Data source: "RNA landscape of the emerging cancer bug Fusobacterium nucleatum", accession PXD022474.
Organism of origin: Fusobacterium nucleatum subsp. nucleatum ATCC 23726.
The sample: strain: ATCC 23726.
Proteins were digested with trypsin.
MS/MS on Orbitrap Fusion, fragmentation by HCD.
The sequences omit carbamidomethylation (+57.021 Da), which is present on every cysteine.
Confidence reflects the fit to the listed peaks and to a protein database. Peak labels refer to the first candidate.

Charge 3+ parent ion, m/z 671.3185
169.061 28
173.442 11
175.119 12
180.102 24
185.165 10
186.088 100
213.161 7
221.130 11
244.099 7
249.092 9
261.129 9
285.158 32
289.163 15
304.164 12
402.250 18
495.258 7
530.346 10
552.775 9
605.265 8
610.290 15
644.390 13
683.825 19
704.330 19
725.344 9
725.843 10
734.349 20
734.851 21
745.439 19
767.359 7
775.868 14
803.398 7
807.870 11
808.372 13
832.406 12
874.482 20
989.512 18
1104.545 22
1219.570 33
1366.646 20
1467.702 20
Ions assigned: 169.061: b2-NH3, 175.119: y1, 185.165: internal VL-CO, 186.088: b2, 213.161: internal VL, 249.092: internal M[Oxidation]T, 261.129: internal LM[Oxidation], 285.158: b3, 289.163: y2, 402.250: y3, 495.258: y8²⁺, 530.346: y4, 552.775: y9²⁺, 610.290: y10²⁺, 644.390: y5, 683.825: y11²⁺, 725.344: y12-H2O²⁺, 725.843: y12-NH3²⁺, 734.349: y12²⁺, 734.851: y12²⁺ M+1, 745.439: y6, 775.868: y13-CH4SO²⁺, 807.870: y13²⁺, 808.372: y13²⁺ M+1, 874.482: y7, 989.512: y8, 1104.545: y9, 1219.570: y10, 1366.646: y11, 1467.702: y12
ID: GQVLM[Oxidation]TFDDDETNKLNR
Conf.: 99%
Share of listed intensity explained: 83%; Backbone bonds with an ion: 15 of 16; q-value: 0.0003; Source protein: Efflux transporter, RND family, MFP subunit (HMPREF0397_1343, D5RDQ8); Location: 90-106; Species: Fusobacterium nucleatum; Precursor neutral mass: 2010.934 Da; Order taken from the database: G1-Q2